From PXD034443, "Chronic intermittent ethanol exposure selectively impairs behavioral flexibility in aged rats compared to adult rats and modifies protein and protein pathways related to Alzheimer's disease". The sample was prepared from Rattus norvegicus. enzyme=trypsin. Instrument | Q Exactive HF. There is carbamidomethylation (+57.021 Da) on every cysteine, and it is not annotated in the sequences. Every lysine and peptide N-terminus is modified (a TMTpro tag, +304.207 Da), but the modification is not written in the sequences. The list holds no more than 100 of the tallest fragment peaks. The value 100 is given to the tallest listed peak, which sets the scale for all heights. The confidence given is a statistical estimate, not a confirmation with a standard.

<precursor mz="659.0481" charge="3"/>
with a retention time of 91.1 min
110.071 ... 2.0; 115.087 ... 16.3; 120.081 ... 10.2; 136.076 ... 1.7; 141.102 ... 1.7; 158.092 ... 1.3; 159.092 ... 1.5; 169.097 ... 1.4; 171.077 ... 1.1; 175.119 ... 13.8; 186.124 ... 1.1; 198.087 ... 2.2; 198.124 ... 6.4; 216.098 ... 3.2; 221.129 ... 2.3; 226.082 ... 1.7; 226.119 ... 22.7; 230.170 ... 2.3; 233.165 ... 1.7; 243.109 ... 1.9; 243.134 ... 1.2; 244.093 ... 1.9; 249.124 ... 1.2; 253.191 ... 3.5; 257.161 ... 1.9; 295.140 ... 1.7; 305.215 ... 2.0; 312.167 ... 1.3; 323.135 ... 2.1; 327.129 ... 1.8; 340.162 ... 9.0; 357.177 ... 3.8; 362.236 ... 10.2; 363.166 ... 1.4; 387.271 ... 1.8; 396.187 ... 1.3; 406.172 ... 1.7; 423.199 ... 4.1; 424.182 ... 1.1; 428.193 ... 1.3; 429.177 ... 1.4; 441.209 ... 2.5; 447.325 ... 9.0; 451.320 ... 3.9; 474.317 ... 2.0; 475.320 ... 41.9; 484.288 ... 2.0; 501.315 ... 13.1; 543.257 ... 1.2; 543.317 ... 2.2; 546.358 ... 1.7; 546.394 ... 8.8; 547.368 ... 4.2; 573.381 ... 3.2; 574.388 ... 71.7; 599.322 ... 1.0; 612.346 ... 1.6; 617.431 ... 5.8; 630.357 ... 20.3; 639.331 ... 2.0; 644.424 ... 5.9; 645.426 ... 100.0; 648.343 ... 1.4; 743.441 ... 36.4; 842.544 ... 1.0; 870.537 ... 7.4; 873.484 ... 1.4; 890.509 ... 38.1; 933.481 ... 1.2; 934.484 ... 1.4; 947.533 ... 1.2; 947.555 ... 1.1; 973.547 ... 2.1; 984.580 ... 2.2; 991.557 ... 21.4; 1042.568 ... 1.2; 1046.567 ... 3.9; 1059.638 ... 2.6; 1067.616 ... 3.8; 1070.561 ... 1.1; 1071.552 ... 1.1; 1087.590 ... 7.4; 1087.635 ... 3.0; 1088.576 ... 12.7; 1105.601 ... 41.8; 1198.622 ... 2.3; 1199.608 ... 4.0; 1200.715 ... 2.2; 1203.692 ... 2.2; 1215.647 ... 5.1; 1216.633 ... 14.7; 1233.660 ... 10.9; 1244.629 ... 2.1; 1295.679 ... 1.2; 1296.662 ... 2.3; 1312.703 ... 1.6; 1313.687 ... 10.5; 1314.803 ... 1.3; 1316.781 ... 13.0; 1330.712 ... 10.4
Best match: GLVAPQNTFLENIVR (99%)
Mods: only the fixed ones
Molecular formula: C83[13C]7H148N22[15N]2O25
Theoretical neutral mass: 1974.1223 Da
Mass error: +0.1 ppm
Residues whose order the peaks leave open: I13-V14
Fragment assignments:
m/z 645.426: b4
m/z 574.388: b3
m/z 475.320: b2
m/z 1105.601: y9
m/z 890.509: y7
m/z 743.441: y6
m/z 226.119: internal-PQ
m/z 991.557: y8
m/z 630.357: y5
m/z 1216.633: y10-NH3
m/z 175.119: y1
m/z 501.315: y4
m/z 1088.576: y9-NH3
m/z 1233.660: y10
m/z 1313.687: y11-NH3
m/z 1330.712: y11
m/z 120.081: Imm-F
m/z 362.236: b1
m/z 340.162: internal-PQN
m/z 447.325: a2
m/z 546.394: a3
m/z 870.537: b6
m/z 1087.590: y9-H2O
m/z 198.124: internal-PQ-CO
m/z 617.431: a4
m/z 1067.616: b8-H2O
m/z 357.177: internal-LEN
m/z 216.098: internal-NT
m/z 441.209: internal-PQNT
m/z 221.129: internal-TF-CO
m/z 198.087: internal-NT-H2O
m/z 984.580: b7
m/z 973.547: y8-H2O
m/z 484.288: y4-NH3
m/z 305.215: tag ion
m/z 257.161: y2-NH3
m/z 243.109: internal-QN
m/z 244.093: internal-EN
m/z 387.271: y3
m/z 141.102: internal-AP-CO
m/z 226.082: internal-EN-H2O
m/z 612.346: y5-H2O
m/z 1312.703: y11-H2O
m/z 873.484: y7-NH3
m/z 363.166: internal-NTF
m/z 169.097: internal-AP
m/z 158.092: y1-NH3
m/z 243.134: internal-LE
m/z 249.124: internal-TF
m/z 842.544: a6